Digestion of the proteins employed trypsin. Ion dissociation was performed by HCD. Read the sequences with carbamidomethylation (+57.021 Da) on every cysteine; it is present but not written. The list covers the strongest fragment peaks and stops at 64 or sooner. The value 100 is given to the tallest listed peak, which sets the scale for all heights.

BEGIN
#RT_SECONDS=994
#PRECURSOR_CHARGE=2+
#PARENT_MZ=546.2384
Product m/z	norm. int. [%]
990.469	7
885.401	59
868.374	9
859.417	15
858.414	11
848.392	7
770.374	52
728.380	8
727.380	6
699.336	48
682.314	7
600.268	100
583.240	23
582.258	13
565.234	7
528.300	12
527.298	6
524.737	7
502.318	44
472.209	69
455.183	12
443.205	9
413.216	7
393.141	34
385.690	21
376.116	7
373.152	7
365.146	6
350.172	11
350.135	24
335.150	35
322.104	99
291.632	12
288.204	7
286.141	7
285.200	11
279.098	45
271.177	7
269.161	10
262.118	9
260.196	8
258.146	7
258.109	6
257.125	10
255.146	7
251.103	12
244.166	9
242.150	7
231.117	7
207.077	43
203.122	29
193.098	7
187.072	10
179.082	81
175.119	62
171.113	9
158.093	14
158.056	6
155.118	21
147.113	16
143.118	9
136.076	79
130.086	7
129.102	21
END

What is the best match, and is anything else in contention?
[Carbamyl]-YDAVQHCR (secure, 99%)

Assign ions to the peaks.
immonium Y	136.076
int AV-CO	143.118
y1-NH3	158.093
int AV	171.113
y1	175.119
a1	179.082
int DA	187.072
b1	207.077
int DAV	286.141
b2	322.104
y2	335.150
y5²⁺	350.172
a3	365.146
y6²⁺	385.690
b3	393.141
y7²⁺	443.205
y3-NH3	455.183
y3	472.209
y4-H2O	582.258
y4-NH3	583.240
y4	600.268
y5-NH3	682.314
y5	699.336
y6	770.374
y7-NH3	868.374
y7	885.401

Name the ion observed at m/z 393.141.
m/z 393.141 is due to b3, that is, the first 3 residues (YDA), charge 1+.

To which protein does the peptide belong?
Choline-phosphate cytidylyltransferase A (PCYT1A, P49585), residues 133 to 140.